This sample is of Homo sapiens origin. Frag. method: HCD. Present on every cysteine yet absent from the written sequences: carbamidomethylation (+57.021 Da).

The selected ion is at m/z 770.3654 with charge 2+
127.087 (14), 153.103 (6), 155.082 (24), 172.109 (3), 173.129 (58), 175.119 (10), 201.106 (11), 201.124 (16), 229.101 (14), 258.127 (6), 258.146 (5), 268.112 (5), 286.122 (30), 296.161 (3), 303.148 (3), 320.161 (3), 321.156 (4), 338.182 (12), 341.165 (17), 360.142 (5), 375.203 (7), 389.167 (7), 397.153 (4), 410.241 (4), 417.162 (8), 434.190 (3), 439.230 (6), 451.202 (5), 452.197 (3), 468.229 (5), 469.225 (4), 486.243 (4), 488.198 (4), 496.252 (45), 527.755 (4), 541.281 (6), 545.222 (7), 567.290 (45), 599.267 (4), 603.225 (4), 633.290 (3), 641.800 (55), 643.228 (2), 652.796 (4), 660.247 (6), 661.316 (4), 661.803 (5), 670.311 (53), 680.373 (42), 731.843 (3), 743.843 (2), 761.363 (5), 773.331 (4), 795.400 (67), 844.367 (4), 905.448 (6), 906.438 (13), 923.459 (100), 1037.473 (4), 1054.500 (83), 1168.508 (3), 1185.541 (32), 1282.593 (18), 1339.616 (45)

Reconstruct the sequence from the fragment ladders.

The precursor appears at m/z 770.3654 with charge 2+; its neutral mass is 1538.716 Da.

For the y series, read from the C-terminus and start from water plus a proton (19.018):
y1 175.119: +156.101 = R
y2 338.182: +163.063 = Y
y3 439.230: +101.048 = T
y4 496.252: +57.022 = G
y5 567.290: +71.038 = A
y6 680.373: +113.083 = L/I
y7 795.400: +115.027 = D
y8 923.459: +128.059 = Q
y9 1054.500: +131.041 = M
y10 1185.541: +131.041 = M
y11 1282.593: +97.052 = P
y12 1339.616: +57.023 = G
Beyond the last y ion, up to the whole peptide (MH+): 200.11 = possibly L/I + S, or T + V (order not shown)

Here is the b series, read from the N-terminus and starting from a proton (1.007):
b2 201.124: +200.117 = possibly L/I + S, or T + V (order not shown)
b3 258.146: +57.022 = G
b5 486.243: +228.097 = possibly D + L/I, or E + V, or M + P, or N + N (order not shown)

Sequence with mass gaps: [200.117]GPMMQDLAGTYR. Mass does not tell L from I, so L stands for either.

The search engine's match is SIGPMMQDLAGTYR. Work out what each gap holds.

200.117 Da is SI, whose residues add up to 200.116.
Its calculated mass is 1538.722 Da, and the precursor gives 1538.716.

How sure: confident
Peaks accounted for: 127.09 internal-GP-CO; 155.08 internal-GP; 173.13 a2+; 175.12 y1+; 201.11 internal-PM-CO; 201.12 b2+; 229.10 internal-PM; 258.15 b3+; 286.12 internal-GPM; 321.16 y2-NH3+; 338.18 y2+; 360.14 internal-PMM; 417.16 internal-GPMM; 439.23 y3+; 468.23 b5-H2O+; 486.24 b5+; 488.20 internal-PMMQ; 496.25 y4+; 527.76 y9++; 567.29 y5+; 599.27 b6-H2O+; 603.23 internal-PMMQD; 633.29 y11-NH3++; 641.80 y11++; 661.80 y12-NH3++; 670.31 y12++; 680.37 y6+; 761.36 parent-H2O++; 795.40 y7+; 905.45 y8-H2O+; 906.44 y8-NH3+; 923.46 y8+; 1037.47 y9-NH3+; 1054.50 y9+; 1168.51 y10-NH3+; 1185.54 y10+; 1282.59 y11+; 1339.62 y12+